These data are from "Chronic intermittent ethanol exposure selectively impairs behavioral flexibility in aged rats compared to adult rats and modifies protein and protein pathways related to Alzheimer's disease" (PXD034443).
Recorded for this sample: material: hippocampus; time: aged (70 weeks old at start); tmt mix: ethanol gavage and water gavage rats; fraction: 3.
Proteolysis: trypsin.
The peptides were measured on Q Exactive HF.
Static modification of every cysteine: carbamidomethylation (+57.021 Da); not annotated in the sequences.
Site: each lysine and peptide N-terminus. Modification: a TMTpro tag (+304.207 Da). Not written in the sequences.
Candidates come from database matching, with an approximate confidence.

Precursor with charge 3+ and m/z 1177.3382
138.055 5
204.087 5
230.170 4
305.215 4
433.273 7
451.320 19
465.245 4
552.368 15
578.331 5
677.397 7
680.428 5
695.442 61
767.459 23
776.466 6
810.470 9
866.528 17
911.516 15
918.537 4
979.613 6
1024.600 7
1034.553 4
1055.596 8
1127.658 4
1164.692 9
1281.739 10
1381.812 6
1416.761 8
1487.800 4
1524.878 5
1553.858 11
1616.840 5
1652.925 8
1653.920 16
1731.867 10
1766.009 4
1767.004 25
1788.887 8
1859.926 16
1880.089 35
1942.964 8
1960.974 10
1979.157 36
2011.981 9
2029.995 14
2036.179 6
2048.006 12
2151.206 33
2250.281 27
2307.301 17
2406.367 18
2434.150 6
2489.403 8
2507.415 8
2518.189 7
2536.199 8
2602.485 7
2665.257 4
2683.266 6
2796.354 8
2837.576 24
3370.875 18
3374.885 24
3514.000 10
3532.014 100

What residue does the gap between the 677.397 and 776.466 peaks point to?
The gap amounts to 99.069; the matching residue is valine (V) at residue mass 99.068.

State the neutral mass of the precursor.
3528.993 Da, which is the difference m/z − 1.00728 multiplied by 3.

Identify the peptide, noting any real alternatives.
CIVVEEGKEILVGDVGVTITDPFK, very high, 99%

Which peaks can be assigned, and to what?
{"305.215": "whole tag", "451.320": "y1", "465.245": "b1", "578.331": "b2", "677.397": "b3", "695.442": "y3", "776.466": "b4", "810.470": "y4", "911.516": "y5", "1024.600": "y6", "1034.553": "b6", "1281.739": "y9", "1524.878": "y23-NH3++", "1652.925": "b9", "1766.009": "b10", "2489.403": "b18-NH3", "2602.485": "b19-NH3"}
Likely also present: QPLQFHVFDAEDGATSPSSDTFLGSTECTLGQIVSQTK [z=4] - y2 552.368, y3 680.428, y4 767.459, y5 866.528, b5 918.537, y6 979.613, b6 1055.596, y8 1164.692, b9 1416.761, b10 1487.800, b11 1616.840, b12 1731.867, b13 1788.887, b14 1859.926, b15 1960.974, b16 2048.006, b20 2434.150